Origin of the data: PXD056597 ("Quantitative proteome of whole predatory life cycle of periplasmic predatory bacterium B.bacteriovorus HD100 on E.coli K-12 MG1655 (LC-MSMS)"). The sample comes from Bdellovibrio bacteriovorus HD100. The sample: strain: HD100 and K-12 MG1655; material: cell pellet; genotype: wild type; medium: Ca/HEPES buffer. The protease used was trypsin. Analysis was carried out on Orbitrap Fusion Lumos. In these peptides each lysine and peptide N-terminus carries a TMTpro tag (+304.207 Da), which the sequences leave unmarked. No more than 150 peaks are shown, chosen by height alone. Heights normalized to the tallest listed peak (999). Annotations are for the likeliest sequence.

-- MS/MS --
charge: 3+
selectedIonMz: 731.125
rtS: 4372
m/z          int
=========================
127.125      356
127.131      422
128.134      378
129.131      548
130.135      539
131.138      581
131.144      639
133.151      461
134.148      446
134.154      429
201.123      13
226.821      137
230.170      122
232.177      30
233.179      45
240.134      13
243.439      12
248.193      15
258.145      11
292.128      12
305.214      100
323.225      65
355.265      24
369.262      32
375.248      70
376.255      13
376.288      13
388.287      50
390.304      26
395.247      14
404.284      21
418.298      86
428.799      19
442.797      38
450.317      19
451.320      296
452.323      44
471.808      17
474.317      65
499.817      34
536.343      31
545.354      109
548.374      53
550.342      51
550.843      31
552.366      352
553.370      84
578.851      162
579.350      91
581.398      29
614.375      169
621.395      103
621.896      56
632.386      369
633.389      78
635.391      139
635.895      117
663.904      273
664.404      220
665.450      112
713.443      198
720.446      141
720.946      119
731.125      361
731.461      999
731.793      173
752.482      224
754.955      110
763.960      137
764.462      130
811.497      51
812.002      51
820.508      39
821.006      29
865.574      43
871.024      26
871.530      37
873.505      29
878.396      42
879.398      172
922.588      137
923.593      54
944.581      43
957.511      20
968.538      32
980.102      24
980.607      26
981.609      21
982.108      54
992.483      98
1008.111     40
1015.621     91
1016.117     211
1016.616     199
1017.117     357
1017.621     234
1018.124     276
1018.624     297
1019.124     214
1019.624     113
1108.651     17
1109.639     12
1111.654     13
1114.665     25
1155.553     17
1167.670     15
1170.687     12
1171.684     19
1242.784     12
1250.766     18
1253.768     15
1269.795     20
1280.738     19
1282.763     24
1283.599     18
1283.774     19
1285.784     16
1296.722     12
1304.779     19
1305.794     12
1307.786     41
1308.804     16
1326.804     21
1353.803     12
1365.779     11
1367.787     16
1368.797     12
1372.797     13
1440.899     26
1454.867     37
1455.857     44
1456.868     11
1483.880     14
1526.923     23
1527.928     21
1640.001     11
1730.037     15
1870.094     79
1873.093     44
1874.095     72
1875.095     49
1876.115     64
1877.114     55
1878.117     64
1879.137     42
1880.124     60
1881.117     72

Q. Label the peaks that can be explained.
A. 451.320 [y1]; 552.366 [y2]; 665.450 [y3]; 752.482 [y4]; 865.574 [y5]; 922.588 [y6]; 1250.766 [y10]; 1307.786 [y11]; 1454.867 [y12]; 369.262 [b1 2+]; 442.797 [b2 2+]; 499.817 [b4 2+]; 550.342 [b5 2+]; 578.851 [b6 2+]; 1269.795 [b7]; 635.391 [b7 2+]; 1326.804 [b8]; 663.904 [b8 2+]; 720.446 [b9 2+]; 1526.923 [b10]; 763.960 [b10 2+]; 1640.001 [b11]; 820.508 [b11 2+]; 871.024 [b12 2+]; 754.955 [b10-H2O 2+]; 811.497 [b11-H2O 2+]; 731.125 [p 3+]; 240.134 [internal GLS-H2O]; 258.145 [internal GLS]; 305.214 [whole tag]; 127.125 [reporter]; 127.131 [reporter]; 128.134 [reporter]; 129.131 [reporter]; 130.135 [reporter]; 131.138 [reporter]; 131.144 [reporter]; 133.151 [reporter]; 134.148 [reporter]; 134.154 [reporter]; 452.323 [y1 isotope]; 550.843 [b5 2+ isotope]; 553.370 [y2 isotope]; 579.350 [b6 2+ isotope]; 635.895 [b7 2+ isotope]; 664.404 [b8 2+ isotope]; 720.946 [b9 2+ isotope]; 764.462 [b10 2+ isotope]; 812.002 [b11-H2O 2+ isotope]; 821.006 [b11 2+ isotope]; 871.530 [b12 2+ isotope]; 923.593 [y6 isotope]; 1527.928 [b10 isotope]

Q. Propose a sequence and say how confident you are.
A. KFGGTGLGLSITK (prob. 99%)

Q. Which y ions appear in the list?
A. y1, y2, y3, y4, y5, y6, y10, y11 and y12.

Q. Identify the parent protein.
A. Sensory/regulatory protein RpfC (Bd3430, Q6MHV5), residues 418 to 430.